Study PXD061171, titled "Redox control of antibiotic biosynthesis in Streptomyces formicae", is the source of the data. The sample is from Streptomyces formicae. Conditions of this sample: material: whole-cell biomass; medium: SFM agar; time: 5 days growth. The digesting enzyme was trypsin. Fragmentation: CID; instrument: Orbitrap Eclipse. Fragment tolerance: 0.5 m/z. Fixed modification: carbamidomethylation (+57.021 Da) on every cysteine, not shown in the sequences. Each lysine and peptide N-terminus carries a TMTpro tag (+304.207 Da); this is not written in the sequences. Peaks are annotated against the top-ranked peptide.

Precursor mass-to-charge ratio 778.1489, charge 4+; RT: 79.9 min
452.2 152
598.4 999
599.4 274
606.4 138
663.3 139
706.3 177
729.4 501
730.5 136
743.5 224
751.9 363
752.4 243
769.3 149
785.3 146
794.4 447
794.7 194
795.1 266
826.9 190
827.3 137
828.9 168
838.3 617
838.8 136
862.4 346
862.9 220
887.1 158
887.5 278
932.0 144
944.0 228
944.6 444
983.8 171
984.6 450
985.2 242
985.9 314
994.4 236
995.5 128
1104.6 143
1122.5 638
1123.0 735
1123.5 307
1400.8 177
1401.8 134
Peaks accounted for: [(598.4, "y2"), (729.4, "y3"), (826.9, "y11++"), (862.4, "y12++"), (944.0, "y13++"), (706.3, "y15+++"), (663.3, "b3"), (994.4, "b6"), (1123.0, "b17++"), (838.3, "b19+++"), (599.4, "y2 13C"), (730.5, "y3 13C"), (995.5, "b6 13C")]
Peptide: MNLDTDTQYAFTRPVADHMFK
Confidence in the match: very likely
Mods: only the fixed ones
Molecular formula: C126[13C]14H215N31[15N]4O40S2
Calculated monoisotopic mass: 3108.5658 Da
Matched intensity: 42%
Backbone bonds with an ion: 8 of 20
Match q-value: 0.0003
Stretches of unproven order: M1-L3, D4-D6, T7-Q8, F11-D17, F20-K21